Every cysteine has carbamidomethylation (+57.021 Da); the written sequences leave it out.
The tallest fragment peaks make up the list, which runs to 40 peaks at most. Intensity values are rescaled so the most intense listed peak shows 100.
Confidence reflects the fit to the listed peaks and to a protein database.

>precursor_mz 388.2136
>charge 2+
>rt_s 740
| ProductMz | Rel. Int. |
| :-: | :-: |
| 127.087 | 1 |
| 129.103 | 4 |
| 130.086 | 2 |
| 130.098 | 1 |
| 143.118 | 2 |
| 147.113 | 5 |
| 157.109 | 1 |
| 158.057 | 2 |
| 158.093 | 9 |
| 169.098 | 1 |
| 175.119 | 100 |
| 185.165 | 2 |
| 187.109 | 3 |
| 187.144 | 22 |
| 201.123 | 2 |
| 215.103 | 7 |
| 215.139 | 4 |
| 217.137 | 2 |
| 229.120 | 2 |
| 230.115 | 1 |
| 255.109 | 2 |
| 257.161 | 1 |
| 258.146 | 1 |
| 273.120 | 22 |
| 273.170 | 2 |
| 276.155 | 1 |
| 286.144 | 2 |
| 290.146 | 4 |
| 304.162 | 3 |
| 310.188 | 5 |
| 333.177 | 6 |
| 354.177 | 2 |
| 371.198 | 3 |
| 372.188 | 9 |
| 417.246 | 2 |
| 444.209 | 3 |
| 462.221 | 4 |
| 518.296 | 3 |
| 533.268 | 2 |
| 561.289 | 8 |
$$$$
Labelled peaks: y1 +K at 147.113, y2 +E at 276.155, y3 +G at 333.177, y4 +E at 462.221, y5 +V at 561.289, b2 +TL at 215.139, y1-H2O at 129.103, y1-NH3 at 130.086, y2-H2O at 258.146, y4-H2O at 444.209, a2 at 187.144
Top hit: TLVEGEK, probability 99%
Molecular formula: C33H58N8O13; Theoretical neutral mass: 774.4123 Da; Mass error: +0.4 ppm; Matched intensity: 24%; Bond coverage: 5 of 6; Protein's organism: Moorella thermoacetica; Neutral mass: 774.413 Da; Order not shown by the fragments: T1-L2

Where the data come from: In terms of species, the sample is from Moorella thermoacetica ATCC 39073. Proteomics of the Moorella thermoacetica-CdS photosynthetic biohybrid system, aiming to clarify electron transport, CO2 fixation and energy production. Recorded for this sample: strain: ATCC 39073. Digested with trypsin. The mass spectrometer used was Orbitrap Fusion Lumos, with HCD as the fragmentation method.